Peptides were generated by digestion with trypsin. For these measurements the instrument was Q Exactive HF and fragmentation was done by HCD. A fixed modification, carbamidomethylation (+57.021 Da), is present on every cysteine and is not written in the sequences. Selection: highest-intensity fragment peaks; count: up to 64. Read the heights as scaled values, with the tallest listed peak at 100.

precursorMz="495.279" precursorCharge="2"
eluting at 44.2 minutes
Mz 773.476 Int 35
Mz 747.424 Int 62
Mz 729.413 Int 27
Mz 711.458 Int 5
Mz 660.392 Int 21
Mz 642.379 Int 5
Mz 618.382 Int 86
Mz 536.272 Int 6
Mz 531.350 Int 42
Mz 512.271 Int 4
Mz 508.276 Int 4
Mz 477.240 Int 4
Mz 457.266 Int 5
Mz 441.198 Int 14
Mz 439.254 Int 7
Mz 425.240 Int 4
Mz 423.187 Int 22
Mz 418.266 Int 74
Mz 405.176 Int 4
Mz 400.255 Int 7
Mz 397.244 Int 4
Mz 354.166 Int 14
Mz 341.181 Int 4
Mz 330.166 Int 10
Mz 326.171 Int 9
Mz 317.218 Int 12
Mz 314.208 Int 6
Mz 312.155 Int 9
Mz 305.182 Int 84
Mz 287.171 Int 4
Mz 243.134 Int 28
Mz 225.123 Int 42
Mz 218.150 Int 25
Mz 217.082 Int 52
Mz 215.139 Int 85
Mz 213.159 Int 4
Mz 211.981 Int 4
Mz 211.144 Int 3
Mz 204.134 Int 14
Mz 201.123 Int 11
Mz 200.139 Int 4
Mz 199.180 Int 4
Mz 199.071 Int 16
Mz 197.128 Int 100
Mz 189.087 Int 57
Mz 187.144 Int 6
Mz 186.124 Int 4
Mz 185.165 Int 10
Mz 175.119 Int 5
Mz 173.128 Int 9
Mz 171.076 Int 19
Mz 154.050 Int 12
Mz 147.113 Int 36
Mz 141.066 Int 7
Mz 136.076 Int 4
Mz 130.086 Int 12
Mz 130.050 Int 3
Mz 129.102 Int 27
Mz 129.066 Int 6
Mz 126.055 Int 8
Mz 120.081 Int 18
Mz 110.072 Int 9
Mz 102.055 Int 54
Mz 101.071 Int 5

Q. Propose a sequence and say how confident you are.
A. ELESLLSAK
Match confidence: high, 99%
Next best: nothing close

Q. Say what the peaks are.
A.
- 102.055: a(1)
- 129.102: y(1)-H2O
- 130.086: y(1)-NH3
- 147.113: y(1)
- 200.139: y(2)-H2O
- 201.123: y(2)-NH3
- 215.139: a(2)
- 218.150: y(2)
- 225.123: b(2)-H2O
- 243.134: b(2)
- 287.171: y(3)-H2O
- 305.182: y(3)
- 314.208: internal SLL
- 354.166: b(3)-H2O
- 400.255: y(4)-H2O
- 418.266: y(4)
- 441.198: b(4)-H2O
- 531.350: y(5)
- 618.382: y(6)
- 729.413: y(7)-H2O
- 747.424: y(7)
Probable co-eluting peptide: SELELTLGK (2+, m/z 495.28): y(2) 204.134, b(2) 217.082, y(3) 317.218, b(3) 330.166, y(6) 660.392, y(7) 773.476